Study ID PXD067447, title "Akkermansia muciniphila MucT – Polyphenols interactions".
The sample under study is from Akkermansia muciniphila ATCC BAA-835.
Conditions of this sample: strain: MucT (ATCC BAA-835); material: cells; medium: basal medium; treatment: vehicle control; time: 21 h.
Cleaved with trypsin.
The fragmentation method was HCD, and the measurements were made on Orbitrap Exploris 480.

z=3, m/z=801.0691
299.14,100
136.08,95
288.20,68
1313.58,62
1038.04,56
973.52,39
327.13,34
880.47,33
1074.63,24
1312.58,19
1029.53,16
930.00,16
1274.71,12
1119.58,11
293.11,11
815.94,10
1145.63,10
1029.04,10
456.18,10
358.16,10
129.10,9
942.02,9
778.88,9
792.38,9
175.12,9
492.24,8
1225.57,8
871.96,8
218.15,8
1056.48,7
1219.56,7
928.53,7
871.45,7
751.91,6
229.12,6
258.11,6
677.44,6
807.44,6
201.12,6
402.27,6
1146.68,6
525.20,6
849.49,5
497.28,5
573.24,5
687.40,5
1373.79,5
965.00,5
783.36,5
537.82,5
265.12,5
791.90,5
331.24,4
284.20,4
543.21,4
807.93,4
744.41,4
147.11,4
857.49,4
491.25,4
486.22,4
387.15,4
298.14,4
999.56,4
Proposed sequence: YYESVEQEVEAPKGDFKAIAK (prob. 0.99)
Theoretical neutral mass: 2400.1849 Da | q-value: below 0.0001 | Protein: Uncharacterized protein (Amuc_1704, B2UMG6) | Location: 196-216 | Protein's organism: Akkermansia muciniphila | Order not fixed by the main ion series: E10-A11, P12-K13, G14-D15, F16-K17
Assignments: 129.10: y1-H2O; 136.08: imm(Y); 147.11: y1; 201.12: y2-NH3; 218.15: y2; 229.12: internal VE; 258.11: internal EQ; 265.12: internal YE-CO; 293.11: internal YE; 298.14: internal EAP; 299.14: a2; 327.13: b2; 331.24: y3; 358.16: internal EVE; 387.15: internal EQE; 402.27: y4; 456.18: b3; 525.20: b4-H2O; 537.82: y10²⁺; 543.21: b4; 677.44: y6; 687.40: y13²⁺; 751.91: y14²⁺; 807.44: y15-NH3²⁺; 815.94: y15²⁺; 849.49: y8; 871.45: y16-H2O²⁺; 871.96: y16-NH3²⁺; 880.47: y16²⁺; 930.00: y17²⁺; 965.00: y18-NH3²⁺; 973.52: y18²⁺; 1029.04: y19-H2O²⁺; 1029.53: y19-NH3²⁺; 1038.04: y19²⁺; 1074.63: y10; 1119.58: y20²⁺; 1274.71: y12; 1373.79: y13